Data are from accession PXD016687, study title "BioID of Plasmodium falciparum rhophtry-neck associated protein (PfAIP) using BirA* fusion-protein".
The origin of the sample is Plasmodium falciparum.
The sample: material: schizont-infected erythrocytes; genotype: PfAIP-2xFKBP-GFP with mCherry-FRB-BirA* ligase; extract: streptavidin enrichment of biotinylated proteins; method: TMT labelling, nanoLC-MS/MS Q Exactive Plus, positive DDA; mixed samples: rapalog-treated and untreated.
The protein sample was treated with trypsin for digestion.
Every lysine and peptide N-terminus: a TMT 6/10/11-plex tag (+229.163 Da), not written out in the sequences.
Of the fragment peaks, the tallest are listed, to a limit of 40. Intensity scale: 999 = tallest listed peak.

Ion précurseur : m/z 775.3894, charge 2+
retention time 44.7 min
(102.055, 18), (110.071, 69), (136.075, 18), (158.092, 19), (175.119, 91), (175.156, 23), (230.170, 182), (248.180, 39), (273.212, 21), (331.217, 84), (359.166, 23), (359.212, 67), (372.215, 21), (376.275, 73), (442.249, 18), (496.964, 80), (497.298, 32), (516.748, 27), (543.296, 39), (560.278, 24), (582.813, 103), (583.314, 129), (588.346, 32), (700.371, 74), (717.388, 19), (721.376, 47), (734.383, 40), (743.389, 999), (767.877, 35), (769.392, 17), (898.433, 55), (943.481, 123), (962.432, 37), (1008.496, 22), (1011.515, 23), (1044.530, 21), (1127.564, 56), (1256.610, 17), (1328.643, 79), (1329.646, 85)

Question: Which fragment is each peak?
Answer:
y1 +R: 175.119
y5: 588.346
y6 +E: 717.388
y8 +PE: 943.481
y9 +T: 1044.530
b1 +E: 359.212
b6: 962.432
y1-NH3: 158.092
y3-NH3: 359.166
y10-CH4SO: 1127.564
b2-CH4SO: 442.249
b3-CH4SO: 543.296
b5-CH4SO: 769.392
b6-CH4SO: 898.433
b7-CH4SO: 1011.515
a1: 331.217
precursor-CH4SO^2+: 743.389
Imm-E: 102.055
cleaved tag: 230.170

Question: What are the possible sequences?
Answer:
1. EM(ox)TPEEIVNSR (0.99)